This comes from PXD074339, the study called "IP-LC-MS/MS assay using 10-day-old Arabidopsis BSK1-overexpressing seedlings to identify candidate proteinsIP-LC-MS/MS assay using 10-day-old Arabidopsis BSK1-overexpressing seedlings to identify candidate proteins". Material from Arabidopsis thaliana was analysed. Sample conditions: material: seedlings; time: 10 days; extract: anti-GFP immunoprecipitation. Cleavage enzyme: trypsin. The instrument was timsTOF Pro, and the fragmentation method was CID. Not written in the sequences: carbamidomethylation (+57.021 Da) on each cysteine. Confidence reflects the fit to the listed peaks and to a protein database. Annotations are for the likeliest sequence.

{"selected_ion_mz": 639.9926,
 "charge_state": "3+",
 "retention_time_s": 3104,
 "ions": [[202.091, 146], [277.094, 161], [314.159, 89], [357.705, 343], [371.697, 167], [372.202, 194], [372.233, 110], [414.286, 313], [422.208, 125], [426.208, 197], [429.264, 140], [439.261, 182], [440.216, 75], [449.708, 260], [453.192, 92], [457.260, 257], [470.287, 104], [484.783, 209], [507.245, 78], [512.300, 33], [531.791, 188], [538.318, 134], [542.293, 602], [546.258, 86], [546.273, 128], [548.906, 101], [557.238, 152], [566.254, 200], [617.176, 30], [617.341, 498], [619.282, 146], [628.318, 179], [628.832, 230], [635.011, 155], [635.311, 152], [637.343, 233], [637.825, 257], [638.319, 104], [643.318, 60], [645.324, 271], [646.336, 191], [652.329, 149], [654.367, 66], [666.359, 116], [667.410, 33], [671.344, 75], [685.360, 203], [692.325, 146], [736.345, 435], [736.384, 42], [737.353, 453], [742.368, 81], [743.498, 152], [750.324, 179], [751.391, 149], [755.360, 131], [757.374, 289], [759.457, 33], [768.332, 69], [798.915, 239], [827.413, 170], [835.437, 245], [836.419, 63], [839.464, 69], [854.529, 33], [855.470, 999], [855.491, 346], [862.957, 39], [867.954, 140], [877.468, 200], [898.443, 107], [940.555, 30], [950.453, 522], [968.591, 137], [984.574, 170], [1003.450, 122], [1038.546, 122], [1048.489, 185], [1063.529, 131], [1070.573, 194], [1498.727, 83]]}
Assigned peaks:
314.159 b6-H2O++
371.697 b7++
426.208 int(DNVP)
439.261 int(PLID)
484.783 b9++
507.245 y4
542.293 b10++
546.258 b5
628.832 y11-NH3++
635.311 y5
637.343 y11++
645.324 b6
736.345 y6
742.368 b7
835.437 y7
855.470 b8
867.954 b16-H2O++
950.453 y8
1063.529 y9
Best hit: STKDNVPLIDVTQHGFF (99%)
Molecular formula: C87H132N22O27
Calculated mass: 1916.9632 Da
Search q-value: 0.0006
Taxon: Arabidopsis thaliana
Peptide ends: one end was not made by the enzyme